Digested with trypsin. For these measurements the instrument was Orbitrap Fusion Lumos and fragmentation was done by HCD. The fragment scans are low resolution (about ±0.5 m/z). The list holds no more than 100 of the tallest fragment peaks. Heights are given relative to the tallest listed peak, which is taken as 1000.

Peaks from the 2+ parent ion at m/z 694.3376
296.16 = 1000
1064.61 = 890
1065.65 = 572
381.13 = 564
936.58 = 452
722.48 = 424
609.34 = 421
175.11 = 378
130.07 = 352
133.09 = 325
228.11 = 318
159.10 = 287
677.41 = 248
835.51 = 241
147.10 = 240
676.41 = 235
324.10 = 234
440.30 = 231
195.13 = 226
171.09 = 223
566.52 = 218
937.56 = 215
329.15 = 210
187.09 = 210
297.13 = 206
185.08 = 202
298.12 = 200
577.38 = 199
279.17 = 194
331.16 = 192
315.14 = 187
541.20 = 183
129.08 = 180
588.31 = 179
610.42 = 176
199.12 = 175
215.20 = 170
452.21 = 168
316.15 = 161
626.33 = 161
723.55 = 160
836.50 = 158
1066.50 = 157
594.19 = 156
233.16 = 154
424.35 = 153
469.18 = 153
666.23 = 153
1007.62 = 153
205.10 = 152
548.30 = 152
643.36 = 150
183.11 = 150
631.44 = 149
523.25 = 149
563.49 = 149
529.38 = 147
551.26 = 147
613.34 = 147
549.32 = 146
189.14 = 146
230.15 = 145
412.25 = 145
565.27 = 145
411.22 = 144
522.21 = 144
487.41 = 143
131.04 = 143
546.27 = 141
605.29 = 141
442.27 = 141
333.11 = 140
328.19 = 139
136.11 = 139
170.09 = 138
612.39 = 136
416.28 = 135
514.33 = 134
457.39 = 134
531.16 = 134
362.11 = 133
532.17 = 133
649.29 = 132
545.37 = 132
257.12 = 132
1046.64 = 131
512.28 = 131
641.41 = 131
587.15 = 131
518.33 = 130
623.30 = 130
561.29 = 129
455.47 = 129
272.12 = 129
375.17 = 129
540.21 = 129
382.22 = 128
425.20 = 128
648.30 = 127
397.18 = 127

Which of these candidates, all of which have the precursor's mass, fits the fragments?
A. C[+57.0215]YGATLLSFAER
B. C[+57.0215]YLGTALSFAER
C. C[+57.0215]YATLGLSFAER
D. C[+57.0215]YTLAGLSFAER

A, i.e. C[+57.0215]YGATLLSFAER. Ion matches (b and y): 15 for A, 10 for B, 9 for C and 10 for D.

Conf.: confident
Marked peaks: y1 (175.11), y3 (375.17), y4 (522.21), y5 (609.34), y6 (722.48), y7 (835.51), y8 (936.58), y9 (1007.62), y10 (1064.61), b2 (324.10), b3 (381.13), b4 (452.21), b6 (666.23), y10-H2O (1046.64), b6-H2O (648.30), a1 (133.09), a2 (296.16), imm. Y (136.11), b3 M+1 (382.22), y5 M+1 (610.42), y6 M+1 (723.55), y7 M+1 (836.50), y8 M+1 (937.56), y10 M+1 (1065.65)